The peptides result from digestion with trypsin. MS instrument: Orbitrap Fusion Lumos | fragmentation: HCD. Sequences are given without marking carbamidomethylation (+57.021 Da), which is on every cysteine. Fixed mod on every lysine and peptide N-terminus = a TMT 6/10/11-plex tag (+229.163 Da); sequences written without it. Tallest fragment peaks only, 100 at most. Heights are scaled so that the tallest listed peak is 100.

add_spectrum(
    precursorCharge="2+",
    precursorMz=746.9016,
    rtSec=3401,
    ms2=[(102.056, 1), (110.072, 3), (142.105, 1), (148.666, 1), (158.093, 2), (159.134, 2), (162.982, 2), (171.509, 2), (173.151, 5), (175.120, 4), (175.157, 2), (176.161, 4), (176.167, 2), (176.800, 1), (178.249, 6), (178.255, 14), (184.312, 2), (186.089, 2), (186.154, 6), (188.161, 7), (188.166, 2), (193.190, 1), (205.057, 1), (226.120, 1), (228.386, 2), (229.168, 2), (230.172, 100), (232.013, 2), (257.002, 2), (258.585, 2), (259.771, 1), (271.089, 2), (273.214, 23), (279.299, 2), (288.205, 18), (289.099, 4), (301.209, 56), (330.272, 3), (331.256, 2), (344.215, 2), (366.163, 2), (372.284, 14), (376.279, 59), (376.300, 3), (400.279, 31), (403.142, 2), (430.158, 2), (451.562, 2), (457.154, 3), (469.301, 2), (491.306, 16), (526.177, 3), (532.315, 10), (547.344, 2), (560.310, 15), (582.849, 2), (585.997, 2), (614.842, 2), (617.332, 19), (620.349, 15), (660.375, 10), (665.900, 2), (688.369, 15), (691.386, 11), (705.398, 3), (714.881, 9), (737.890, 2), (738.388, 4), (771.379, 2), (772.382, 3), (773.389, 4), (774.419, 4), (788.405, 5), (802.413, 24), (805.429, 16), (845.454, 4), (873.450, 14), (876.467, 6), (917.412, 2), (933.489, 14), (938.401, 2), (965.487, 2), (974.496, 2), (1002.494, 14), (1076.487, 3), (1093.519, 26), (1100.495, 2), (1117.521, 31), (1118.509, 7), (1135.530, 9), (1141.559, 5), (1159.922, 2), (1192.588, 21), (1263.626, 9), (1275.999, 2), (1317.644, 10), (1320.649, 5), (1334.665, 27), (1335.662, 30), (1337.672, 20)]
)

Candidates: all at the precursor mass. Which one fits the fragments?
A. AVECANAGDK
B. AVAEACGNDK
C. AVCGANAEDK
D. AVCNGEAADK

Pick C, AVCGANAEDK. Compare the matched b and y ions: 8 for A, 8 for B, 18 for C and 10 for D.

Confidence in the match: 99%
Peak identities: imm E at 102.056; AN-CO internal at 158.093; AN internal at 186.089; cleaved tag at 230.172; a1 at 273.214; CGA internal at 289.099; b1 at 301.209; a2 at 372.284; y1 at 376.279; b2 at 400.279; CGAN internal at 403.142; NAED internal at 430.158; y2 at 491.306; a3 at 532.315; b3 at 560.310; b4 at 617.332; y3 at 620.349; a5 at 660.375; b5 at 688.369; y4 at 691.386; precursor-H2O²⁺ at 737.890; precursor-NH3²⁺ at 738.388; a6 at 774.419; y5-NH3 at 788.405; b6 at 802.413; y5 at 805.429; a7 at 845.454; b7 at 873.450; y6 at 876.467; y7 at 933.489; a8 at 974.496; b8 at 1002.494; y8-NH3 at 1076.487; y8 at 1093.519; b9-NH3 at 1100.495; b9 at 1117.521; y9 at 1192.588